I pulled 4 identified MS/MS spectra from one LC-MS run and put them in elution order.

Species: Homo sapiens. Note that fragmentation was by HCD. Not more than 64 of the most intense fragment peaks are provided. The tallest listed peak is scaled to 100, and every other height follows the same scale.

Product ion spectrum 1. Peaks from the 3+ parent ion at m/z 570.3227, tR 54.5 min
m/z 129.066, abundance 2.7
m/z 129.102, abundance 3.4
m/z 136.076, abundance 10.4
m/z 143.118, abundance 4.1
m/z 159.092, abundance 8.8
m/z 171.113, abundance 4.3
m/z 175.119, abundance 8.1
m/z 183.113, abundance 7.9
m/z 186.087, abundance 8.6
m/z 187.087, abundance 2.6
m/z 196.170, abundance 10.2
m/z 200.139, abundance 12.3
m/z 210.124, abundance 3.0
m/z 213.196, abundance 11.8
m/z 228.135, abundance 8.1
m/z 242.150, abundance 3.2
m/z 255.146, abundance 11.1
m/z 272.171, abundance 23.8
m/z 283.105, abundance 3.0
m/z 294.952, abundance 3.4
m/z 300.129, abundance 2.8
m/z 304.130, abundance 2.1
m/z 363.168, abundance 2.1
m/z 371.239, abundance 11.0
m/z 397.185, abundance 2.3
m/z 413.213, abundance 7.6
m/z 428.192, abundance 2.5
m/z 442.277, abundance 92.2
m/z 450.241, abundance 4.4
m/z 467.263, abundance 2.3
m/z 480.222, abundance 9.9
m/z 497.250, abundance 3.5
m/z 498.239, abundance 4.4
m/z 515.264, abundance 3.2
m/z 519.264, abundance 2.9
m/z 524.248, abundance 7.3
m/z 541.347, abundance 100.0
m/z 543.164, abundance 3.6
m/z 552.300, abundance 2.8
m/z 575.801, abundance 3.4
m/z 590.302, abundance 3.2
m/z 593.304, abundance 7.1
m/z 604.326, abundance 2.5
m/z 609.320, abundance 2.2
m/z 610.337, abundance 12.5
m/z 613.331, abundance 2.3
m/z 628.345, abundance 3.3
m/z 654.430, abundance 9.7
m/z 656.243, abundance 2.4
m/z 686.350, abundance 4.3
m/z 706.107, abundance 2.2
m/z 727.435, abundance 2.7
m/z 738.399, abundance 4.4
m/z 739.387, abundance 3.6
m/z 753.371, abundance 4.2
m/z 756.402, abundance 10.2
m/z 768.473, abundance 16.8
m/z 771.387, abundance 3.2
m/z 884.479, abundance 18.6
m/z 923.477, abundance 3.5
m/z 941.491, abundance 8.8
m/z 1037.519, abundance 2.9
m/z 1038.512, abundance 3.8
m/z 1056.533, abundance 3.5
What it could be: {"QVWTLQGQNLVAVPR": 0.99}
Mods: none
Error: +2.5 ppm
Cleavages seen: 11 of 14
Residues whose order the peaks leave open: Q1-V2, W3-T4, G7-Q8
Identified fragments:
143.118	int VA-CO
159.092	immonium W
171.113	int VA
175.119	y1
186.087	int QG
200.139	a2
210.124	b2-H2O
228.135	b2
242.150	int LQ
255.146	y2-NH3
272.171	y2
300.129	int GQN
371.239	y3
397.185	b3-NH3
413.213	int GQNL
428.192	int QGQN
442.277	y4
497.250	b4-H2O
498.239	b4-NH3
515.264	b4
541.347	y5
610.337	b5-H2O
628.345	b5
654.430	y6
738.399	b6-H2O
756.402	b6
768.473	y7
923.477	b8-H2O
941.491	b8
1037.519	b9-H2O

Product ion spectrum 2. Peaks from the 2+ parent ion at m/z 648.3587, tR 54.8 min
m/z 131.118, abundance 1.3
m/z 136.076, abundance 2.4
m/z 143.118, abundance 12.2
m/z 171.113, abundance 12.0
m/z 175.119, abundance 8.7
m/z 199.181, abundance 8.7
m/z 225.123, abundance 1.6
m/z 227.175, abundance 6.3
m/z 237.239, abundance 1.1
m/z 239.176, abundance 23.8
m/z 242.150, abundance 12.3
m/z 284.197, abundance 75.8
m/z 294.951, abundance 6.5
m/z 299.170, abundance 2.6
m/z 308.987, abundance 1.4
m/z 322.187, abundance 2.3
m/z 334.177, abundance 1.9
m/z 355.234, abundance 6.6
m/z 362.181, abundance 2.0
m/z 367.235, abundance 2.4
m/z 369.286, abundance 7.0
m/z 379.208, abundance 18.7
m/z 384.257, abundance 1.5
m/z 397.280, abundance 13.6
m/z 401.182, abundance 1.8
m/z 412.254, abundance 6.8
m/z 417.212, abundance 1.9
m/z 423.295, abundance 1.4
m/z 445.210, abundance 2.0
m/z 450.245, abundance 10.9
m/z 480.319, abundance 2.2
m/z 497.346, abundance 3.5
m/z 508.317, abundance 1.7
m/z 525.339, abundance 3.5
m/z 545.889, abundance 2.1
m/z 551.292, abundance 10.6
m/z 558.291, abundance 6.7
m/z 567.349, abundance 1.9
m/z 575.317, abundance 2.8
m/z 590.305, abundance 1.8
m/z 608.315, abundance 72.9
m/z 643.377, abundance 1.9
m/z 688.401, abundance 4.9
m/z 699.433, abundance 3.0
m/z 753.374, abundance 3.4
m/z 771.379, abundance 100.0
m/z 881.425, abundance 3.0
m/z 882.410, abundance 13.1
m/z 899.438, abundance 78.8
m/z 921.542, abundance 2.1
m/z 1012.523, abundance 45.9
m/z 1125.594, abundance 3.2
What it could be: {"GLILQYGTAGFR": 0.99}
Mods: none
Error: -0.4 ppm
Cleavages seen: 10 of 11
Residues whose order the peaks leave open: G1-L2
Identified fragments:
136.076	immonium Y
143.118	a2
171.113	b2
175.119	y1
199.181	int LI-CO
227.175	int LI
242.150	int LQ
284.197	b3
322.187	y2
355.234	int ILQ
362.181	y3-NH3
369.286	a4
379.208	y3
397.280	b4
450.245	y4
497.346	a5
508.317	b5-NH3
525.339	b5
551.292	y5
590.305	y6-H2O
608.315	y6
688.401	b6
753.374	y7-H2O
771.379	y7
881.425	y8-H2O
882.410	y8-NH3
899.438	y8
1012.523	y9

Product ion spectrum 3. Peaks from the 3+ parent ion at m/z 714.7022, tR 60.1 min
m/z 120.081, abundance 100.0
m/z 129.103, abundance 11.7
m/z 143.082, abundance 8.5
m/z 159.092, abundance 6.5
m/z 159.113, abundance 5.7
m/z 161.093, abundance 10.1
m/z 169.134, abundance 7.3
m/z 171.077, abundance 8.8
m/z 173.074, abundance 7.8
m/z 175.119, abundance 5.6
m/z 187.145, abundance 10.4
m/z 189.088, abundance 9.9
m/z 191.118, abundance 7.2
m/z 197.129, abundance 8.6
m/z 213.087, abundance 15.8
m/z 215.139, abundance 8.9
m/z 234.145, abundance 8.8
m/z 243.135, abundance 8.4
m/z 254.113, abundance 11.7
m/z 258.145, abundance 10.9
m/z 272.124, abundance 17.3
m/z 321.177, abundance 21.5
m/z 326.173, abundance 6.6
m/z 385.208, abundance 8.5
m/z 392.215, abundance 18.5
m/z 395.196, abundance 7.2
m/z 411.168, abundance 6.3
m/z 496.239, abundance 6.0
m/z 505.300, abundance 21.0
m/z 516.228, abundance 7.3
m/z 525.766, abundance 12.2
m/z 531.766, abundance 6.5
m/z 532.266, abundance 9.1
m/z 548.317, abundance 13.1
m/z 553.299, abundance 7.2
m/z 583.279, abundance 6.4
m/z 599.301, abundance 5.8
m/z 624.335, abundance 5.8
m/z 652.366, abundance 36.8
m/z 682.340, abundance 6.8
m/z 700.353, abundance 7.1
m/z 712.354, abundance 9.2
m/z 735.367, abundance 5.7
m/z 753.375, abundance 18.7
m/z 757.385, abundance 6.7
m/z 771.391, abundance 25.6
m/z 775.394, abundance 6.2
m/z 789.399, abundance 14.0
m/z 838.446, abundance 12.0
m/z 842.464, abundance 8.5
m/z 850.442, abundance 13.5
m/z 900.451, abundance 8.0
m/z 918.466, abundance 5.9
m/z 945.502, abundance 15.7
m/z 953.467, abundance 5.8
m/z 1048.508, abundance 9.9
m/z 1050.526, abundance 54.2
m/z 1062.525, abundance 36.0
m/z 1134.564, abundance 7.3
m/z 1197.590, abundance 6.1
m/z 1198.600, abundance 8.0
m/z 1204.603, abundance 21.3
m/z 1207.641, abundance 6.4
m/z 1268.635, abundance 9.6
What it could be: {"RTSTLESVAFPDWFIASSK": 0.99}
Mods: none
Error: +2.5 ppm
Cleavages seen: 11 of 18
Residues whose order the peaks leave open: R1-S7, S18-K19
Identified fragments:
120.081	immonium F
129.103	y1-H2O
159.092	immonium W
161.093	y3^2
171.077	int TS-H2O
187.145	int TL-CO
189.088	int TS
197.129	int TL-H2O
213.087	int PD
215.139	int TL
234.145	y2
243.135	int LE
258.145	int SVA
321.177	y3
392.215	y4
505.300	y5
525.766	y9^2
599.301	y10^2
652.366	y6
757.385	b7-H2O
775.394	b7
838.446	y7
945.502	b9
953.467	y8
1050.526	y9
1197.590	y10
1198.600	y10 13C
1268.635	y11

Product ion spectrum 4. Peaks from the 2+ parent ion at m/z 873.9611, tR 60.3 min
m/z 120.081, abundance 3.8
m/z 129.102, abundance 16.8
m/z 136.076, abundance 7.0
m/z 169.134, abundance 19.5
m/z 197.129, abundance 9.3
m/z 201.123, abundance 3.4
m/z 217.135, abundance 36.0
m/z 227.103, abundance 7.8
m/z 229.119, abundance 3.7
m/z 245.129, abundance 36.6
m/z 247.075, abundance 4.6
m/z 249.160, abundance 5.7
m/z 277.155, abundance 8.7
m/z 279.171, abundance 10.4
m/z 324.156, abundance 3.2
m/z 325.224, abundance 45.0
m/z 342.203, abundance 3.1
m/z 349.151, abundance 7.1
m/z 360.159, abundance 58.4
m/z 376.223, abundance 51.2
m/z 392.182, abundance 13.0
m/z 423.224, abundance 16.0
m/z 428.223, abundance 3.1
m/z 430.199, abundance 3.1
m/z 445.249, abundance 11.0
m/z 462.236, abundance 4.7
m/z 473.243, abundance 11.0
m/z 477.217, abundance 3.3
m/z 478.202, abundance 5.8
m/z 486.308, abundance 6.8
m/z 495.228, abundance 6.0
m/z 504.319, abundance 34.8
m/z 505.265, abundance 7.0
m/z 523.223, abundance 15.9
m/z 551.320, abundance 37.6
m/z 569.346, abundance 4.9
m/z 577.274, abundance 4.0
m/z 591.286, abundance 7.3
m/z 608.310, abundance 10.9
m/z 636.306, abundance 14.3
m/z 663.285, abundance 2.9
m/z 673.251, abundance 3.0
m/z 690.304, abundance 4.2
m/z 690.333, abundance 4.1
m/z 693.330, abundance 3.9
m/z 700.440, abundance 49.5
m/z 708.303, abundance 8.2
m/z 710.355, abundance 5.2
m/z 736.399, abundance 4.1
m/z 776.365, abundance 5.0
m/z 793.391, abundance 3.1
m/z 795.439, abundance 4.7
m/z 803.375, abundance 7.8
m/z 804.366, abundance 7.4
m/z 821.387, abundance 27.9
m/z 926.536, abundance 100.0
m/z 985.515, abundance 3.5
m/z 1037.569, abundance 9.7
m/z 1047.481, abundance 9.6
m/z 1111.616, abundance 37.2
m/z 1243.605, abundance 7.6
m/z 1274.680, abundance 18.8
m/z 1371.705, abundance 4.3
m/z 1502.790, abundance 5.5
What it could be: {"IMDLYGQPEPVKPFL": 0.99}
Mods: none
Error: +0.8 ppm
Cleavages seen: 10 of 14
Residues whose order the peaks leave open: I1-M2, P8-E9, P10-V11, F14-L15
Identified fragments:
120.081	immonium F
136.076	immonium Y
169.134	int PV-CO
197.129	int PV
201.123	int DL-CO
217.135	a2
227.103	int PE
229.119	int DL
245.129	b2
247.075	int MD
249.160	int LY-CO
277.155	int LY
279.171	y2
324.156	int PEP
325.224	int PVK
349.151	int YGQ
360.159	b3
376.223	y3
392.182	int DLY
423.224	int PEPV
445.249	a4
462.236	int LYGQ
473.243	b4
486.308	y4-H2O
504.319	y4
523.223	int MDLY
551.320	int PEPVK
569.346	int PVKPF
608.310	a5
636.306	b5
693.330	b6
700.440	y6
793.391	a7
803.375	b7-H2O
804.366	b7-NH3
821.387	b7
926.536	y8
1037.569	y9-NH3
1047.481	b9
1111.616	y10
1243.605	b11
1274.680	y11
1371.705	b12
1502.790	y13